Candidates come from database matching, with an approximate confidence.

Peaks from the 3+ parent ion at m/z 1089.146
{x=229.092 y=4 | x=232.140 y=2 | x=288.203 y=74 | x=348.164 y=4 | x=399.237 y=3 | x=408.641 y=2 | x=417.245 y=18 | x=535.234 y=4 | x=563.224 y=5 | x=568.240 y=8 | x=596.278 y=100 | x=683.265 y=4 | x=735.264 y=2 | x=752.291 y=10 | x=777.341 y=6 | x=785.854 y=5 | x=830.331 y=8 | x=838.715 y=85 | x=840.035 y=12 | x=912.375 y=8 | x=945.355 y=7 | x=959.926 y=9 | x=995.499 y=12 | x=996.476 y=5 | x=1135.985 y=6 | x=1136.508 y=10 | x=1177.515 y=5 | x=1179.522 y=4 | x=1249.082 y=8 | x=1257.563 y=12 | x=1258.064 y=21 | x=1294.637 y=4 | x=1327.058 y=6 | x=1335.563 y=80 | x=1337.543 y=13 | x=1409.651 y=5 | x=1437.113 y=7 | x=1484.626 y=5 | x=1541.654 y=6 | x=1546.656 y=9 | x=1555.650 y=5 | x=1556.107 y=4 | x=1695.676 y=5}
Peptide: GGNFGFGDSRGGGGNFGPGPGSNFRGGSDGYGSGR [0.90]
PTMs: none
Formula: C137H193N47O48
Monoisotopic mass: 3264.4106 Da
Explained intensity: 51%
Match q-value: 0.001
Protein: Heterogeneous nuclear ribonucleoproteins A2/B1 (Hnrnpa2b1, O88569)
Position in protein: 204-238
Protein's organism: Mus musculus
Neutral mass: 3264.416 Da
Interpreted peaks: 232.140 (y2) | 596.278 (y6) | 912.375 (y10) | 785.854 (y16++) | 1135.985 (y25++) | 1257.563 (y27++) | 229.092 (b3) | 752.291 (b8) | 1337.543 (b15) | 1484.626 (b16) | 1541.654 (b17) | 1177.515 (b25++) | 1335.563 (b29++) | 777.341 (y16-NH3++) | 563.224 (b6-NH3) | 735.264 (b8-NH3) | 959.926 (b22-H2O++) | 1327.058 (b29-NH3++) | 1437.113 (b31-NH3++) | 1258.064 (y27++ iso1)

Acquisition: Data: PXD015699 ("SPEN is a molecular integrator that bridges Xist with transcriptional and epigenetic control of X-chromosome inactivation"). Organism(s): Mus musculus. Sample conditions: material: nuclear extract; extract: GFP-trap immunoprecipitate. Protein cleavage by trypsin. MS2 spectra: HCD, acquired on Q Exactive HF-X.